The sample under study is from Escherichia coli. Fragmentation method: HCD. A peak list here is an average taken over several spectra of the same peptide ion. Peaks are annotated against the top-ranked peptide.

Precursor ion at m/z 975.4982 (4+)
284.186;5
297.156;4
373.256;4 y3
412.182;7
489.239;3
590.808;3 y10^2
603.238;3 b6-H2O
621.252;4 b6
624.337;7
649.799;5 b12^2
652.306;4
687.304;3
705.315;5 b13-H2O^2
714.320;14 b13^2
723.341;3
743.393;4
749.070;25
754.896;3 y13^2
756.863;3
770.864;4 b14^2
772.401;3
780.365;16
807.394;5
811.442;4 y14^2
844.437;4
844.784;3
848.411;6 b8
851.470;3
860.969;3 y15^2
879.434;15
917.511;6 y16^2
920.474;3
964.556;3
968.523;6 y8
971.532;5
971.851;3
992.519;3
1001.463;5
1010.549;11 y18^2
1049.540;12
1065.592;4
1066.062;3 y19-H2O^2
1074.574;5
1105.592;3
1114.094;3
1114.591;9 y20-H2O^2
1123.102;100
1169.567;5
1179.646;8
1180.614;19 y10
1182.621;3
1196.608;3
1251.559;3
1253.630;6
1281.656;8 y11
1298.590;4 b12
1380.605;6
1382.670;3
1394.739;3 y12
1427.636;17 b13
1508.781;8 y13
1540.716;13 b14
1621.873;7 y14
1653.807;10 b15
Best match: ATEN[Deamidated]GFKVGTYEELIPQ[Deamidated]ADLVINLTPDKQHSDVVR 99%
Mods: deamidation on N4 and deamidation on Q17
Molecular formula: C172H272N44O59
Backbone bonds with an ion: 16 of 34
Source protein: Ketol-acid reductoisomerase (NADP(+)) (ilvC, P05793)